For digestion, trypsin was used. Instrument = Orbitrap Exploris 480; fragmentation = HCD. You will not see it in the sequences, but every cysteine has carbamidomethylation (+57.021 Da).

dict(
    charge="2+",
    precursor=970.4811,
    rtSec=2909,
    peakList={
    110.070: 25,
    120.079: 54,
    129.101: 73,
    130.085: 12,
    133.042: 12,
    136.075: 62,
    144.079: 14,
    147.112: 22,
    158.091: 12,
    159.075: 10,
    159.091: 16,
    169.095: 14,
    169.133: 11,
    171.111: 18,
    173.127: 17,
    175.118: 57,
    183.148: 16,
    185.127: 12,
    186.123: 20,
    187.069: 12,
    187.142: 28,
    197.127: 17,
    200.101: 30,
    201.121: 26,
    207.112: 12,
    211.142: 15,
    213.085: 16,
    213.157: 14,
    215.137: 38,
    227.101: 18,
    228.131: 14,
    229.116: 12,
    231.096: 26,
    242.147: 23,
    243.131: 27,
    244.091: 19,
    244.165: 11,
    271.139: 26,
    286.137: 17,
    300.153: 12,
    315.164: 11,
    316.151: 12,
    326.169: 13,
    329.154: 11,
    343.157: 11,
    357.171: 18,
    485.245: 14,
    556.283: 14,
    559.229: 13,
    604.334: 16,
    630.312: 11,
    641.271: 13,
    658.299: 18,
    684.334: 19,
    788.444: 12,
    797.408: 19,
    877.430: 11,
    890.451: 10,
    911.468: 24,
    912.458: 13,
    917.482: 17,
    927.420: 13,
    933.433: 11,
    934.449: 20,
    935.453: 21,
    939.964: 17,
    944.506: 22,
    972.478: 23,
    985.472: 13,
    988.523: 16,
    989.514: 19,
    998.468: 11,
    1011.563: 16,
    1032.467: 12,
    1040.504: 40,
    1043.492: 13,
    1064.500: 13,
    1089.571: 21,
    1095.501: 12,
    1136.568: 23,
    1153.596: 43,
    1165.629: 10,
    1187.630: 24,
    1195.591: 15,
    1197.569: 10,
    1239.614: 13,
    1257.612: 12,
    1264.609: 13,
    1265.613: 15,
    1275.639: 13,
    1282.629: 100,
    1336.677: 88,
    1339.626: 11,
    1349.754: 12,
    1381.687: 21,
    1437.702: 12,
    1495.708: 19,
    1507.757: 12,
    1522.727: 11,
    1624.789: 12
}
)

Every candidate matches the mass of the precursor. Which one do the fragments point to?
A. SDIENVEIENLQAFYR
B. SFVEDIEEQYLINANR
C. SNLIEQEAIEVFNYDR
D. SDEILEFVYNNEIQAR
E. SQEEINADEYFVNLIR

The answer is A. A count of matched b and y ions gives 13 for A, 1 for B, 2 for C, 1 for D and 2 for E.

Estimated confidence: 90%
Peak labels: y10 at 1282.629; immonium Y at 136.075; y1 at 175.118; immonium F at 120.079; y9 at 1153.596; y8 at 1040.504; y7 at 911.468; y9-NH3 at 1136.568; y11 at 1381.687; y5 at 684.334; int IEN at 357.171; b6 at 658.299; y10-NH3 at 1265.613; y4 at 556.283; y3 at 485.245; b5 at 559.229; y10-H2O at 1264.609; b6-NH3 at 641.271; y13 at 1624.789; b3 at 316.151; y1-NH3 at 158.091; int ENV at 343.157